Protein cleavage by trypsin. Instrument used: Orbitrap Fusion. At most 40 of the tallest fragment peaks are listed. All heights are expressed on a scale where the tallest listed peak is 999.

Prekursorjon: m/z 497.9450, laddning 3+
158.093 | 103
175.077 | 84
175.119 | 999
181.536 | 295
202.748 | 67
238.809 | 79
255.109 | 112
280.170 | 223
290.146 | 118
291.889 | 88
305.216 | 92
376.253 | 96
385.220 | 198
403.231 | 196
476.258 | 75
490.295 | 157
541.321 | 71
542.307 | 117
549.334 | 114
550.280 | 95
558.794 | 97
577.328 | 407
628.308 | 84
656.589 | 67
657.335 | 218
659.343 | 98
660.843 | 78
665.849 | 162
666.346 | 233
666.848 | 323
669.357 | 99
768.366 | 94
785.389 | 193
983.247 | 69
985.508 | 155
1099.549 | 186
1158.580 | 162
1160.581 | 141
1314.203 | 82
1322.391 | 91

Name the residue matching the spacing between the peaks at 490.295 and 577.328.
The gap equals 87.033 and corresponds to serine (S), which has a residue mass of 87.032.

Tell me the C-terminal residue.
R, that is, arginine.

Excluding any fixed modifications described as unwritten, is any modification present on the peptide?
The answer is yes: a TMTpro tag on the N-terminus.

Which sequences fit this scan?
(+304.21)-ANSLQDRIDR (99%)

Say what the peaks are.
175.119: y1
577.328: b3
280.170: y4(2+)
657.335: y5-NH3
385.220: y3-H2O
403.231: y3
785.389: y6-NH3
1099.549: y9-NH3
490.295: b2
985.508: y8-NH3
290.146: y2
542.307: y4-NH3
549.334: a3
158.093: y1-NH3
558.794: y9(2+)
376.253: b1
550.280: y9-NH3(2+)
305.216: whole tag
541.321: y4-H2O